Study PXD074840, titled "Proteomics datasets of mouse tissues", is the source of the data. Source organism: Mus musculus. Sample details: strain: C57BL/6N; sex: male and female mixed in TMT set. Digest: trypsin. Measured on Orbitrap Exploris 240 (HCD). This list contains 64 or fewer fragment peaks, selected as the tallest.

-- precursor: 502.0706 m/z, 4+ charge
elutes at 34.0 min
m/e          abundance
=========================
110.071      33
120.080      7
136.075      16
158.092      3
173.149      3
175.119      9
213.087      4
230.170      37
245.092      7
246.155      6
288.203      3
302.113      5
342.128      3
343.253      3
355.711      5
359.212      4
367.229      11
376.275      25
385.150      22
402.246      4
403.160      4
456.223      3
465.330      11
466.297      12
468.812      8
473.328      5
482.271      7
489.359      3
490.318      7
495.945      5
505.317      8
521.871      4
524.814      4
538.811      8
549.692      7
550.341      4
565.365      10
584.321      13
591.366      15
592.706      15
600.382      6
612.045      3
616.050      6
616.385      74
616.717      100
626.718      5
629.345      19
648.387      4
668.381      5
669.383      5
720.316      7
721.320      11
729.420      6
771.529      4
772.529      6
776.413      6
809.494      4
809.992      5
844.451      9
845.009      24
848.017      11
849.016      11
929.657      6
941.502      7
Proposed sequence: [+229.1629]-ESC[+57.0215]K[+229.1629]LPVK[+229.1629]K[+229.1629]
Certainty: 0.90
PTMs: a TMT 6/10/11-plex tag on the N-terminus, carbamidomethylation on C3, a TMT 6/10/11-plex tag on K4, a TMT 6/10/11-plex tag on K8 and a TMT 6/10/11-plex tag on K9
Precursor error: -2.2 ppm
Matched intensity: 15%
Bonds covered: 4 of 8
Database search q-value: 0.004
Precursor neutral mass: 2004.253 Da
Residues whose order the peaks leave open: S2-K4, P6-K8
What each peak is:
- 230.170: intact tag
- 359.212: b1
- 376.275: y1
- 465.330: y4++
- 482.271: b4++
- 521.871: y5++
- 538.811: b5++
- 549.692: y8+++
- 929.657: y4